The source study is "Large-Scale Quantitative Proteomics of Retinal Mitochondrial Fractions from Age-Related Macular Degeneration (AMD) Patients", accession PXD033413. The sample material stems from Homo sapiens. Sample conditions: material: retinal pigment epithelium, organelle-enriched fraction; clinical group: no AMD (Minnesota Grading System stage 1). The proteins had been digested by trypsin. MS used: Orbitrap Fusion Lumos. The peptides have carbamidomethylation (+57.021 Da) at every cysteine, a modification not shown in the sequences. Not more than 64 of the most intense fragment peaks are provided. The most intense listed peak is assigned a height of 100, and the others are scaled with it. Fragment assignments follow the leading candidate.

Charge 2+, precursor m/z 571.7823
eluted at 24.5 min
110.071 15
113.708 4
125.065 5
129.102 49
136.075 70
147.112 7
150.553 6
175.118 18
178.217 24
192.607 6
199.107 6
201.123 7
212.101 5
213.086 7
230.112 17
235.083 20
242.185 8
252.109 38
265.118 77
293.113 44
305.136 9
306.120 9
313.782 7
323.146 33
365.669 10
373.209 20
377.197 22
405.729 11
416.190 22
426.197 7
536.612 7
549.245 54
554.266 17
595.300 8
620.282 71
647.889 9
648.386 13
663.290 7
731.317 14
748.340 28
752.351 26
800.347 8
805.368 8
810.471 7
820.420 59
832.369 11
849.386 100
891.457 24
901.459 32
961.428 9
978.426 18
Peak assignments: y1 +K (147.11), y8 (820.42), y9 +A (891.46), b2 +NH (252.11), b3 +A (323.15), b9 (849.39), y1-H2O (129.10), b2-NH3 (235.08), b3-H2O (305.14), b3-NH3 (306.12), b9-H2O²⁺ (416.19), internal GAT-H2O (212.10), internal GAT (230.11), immonium H (110.07)
Peptide: NHAPGATEAFK (almost certain)
PTMs: none | Theoretical neutral mass: 1141.5516 Da | Explained intensity: 37% | Bonds covered: 4 of 10 | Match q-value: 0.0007 | Protein match: DnaJ homolog subfamily B member 12 (DNAJB12, Q9NXW2) | Protein's organism: Homo sapiens | Precursor neutral mass: 1141.550 Da | Order not shown by the fragments: N1-H2, P4-A9